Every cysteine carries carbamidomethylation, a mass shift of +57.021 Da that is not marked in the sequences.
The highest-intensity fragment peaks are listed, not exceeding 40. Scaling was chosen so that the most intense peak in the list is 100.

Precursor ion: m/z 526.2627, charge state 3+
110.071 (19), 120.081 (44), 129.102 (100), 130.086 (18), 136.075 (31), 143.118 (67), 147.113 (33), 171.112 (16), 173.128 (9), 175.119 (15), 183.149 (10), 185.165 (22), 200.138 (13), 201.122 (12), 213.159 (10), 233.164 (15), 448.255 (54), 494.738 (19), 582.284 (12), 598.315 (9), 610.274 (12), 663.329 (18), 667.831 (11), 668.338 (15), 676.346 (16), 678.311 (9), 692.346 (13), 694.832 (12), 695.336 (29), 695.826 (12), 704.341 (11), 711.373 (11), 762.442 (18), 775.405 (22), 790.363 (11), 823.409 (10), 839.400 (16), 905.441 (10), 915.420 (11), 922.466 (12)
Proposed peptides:
1. AVQDHIQLQM(+15.99)YSK, probability 0.60
2. another sequence or form, probability 0.40
Explained peaks: [(110.071, "imm H"), (129.102, "y1-18"), (130.086, "y1-17"), (136.075, "imm Y"), (143.118, "a2"), (147.113, "y1"), (171.112, "b2"), (582.284, "b10-17^2+"), (663.329, "b11-18^2+"), (694.832, "y11-18^2+"), (695.336, "y11-17^2+")]

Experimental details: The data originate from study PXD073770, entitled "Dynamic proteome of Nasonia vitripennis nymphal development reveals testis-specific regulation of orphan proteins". Species: Nasonia vitripennis. Protein cleavage by trypsin. Instrument of acquisition: Q Exactive HF.